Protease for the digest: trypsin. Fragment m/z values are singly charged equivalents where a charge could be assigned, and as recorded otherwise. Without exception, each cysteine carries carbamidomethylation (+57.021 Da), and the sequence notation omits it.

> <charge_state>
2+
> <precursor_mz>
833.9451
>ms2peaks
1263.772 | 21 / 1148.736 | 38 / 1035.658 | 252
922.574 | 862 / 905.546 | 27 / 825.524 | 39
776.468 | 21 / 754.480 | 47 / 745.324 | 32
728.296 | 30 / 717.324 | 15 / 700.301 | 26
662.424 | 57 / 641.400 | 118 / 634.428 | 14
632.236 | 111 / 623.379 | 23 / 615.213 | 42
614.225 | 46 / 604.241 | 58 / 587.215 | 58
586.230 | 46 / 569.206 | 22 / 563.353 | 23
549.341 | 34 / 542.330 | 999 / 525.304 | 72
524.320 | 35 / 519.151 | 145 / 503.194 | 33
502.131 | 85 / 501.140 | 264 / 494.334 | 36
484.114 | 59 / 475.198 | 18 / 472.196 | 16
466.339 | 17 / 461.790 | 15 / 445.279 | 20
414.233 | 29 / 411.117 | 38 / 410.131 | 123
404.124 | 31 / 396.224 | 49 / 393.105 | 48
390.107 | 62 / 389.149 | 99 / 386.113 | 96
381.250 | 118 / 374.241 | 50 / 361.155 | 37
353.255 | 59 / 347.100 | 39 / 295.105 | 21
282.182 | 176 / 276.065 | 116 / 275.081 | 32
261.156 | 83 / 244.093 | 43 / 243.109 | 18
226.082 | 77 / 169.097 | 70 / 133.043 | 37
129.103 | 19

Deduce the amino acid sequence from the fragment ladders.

The precursor has m/z 833.9451 and charge 2+, which gives a neutral mass of 1665.876 Da.

y ions read from the C-terminal end; the starting point is water plus a proton (19.018):
y2 261.156: +242.138 = a gap that fits E + L/I, or K + N (order open)
y3 374.241: +113.085 = L/I
y4 445.279: +71.038 = A
y5 542.330: +97.051 = P
y6 641.400: +99.070 = V
y7 754.480: +113.080 = L/I
y8 825.524: +71.044 = A
y9 922.574: +97.050 = P
y10 1035.658: +113.084 = L/I
y11 1148.736: +113.078 = L/I
y12 1263.772: +115.036 = D
Whole peptide (MH+) minus the last y ion: 403.11 = a gap (residues unknown)

b-ion series, N-terminus onward, starting at 1.007 (a proton):
b2 244.093: +243.086 = a gap that fits D + Q, or E + N, or G + W (order open)
b3 404.124: +160.031 = C(+57.02)
b4 519.151: +115.027 = D
b5 632.236: +113.085 = L/I
b6 745.324: +113.088 = L/I

These singly charged ions give only part of the sequence: [243.086 Da]CDLLPALVPAL[242.138 Da]. I and L are not distinguished.

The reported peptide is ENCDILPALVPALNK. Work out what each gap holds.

The gap of 243.086 is EN, calculated 243.086.
The gap of 242.138 is NK, calculated 242.138.
Total: 1665.876 Da calculated, 1665.876 Da from the precursor.

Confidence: 99%
Peak annotations: 542.330 -> y5 | 922.574 -> y9 | 501.140 -> b4-18 | 1035.658 -> y10 | 282.182 -> LPA internal | 519.151 -> b4 | 381.250 -> PALV internal | 641.400 -> y6 | 276.065 -> CD internal | 632.236 -> b5 | 389.149 -> CDI internal | 386.113 -> b3-18 | 261.156 -> y2 | 226.082 -> b2-18 | 525.304 -> y5-17 | 169.097 -> PA internal | 390.107 -> NCD internal | 604.241 -> a5 | 374.241 -> y3 | 396.224 -> PALN internal | 754.480 -> y7 | 614.225 -> b5-18 | 244.093 -> b2 | 615.213 -> b5-17 | 825.524 -> y8 | 1148.736 -> y11 | 133.043 -> immonium C(cam) | 549.341 -> PALVPA internal | 503.194 -> NCDI internal | 275.081 -> NC internal | 745.324 -> b6 | 404.124 -> b3 | 728.296 -> b6-17 | 905.546 -> y9-17 | 623.379 -> y12-18^2 | 1263.772 -> y12 | 445.279 -> y4 | 129.103 -> y1-18 | 717.324 -> a6 | 461.790 -> y9^2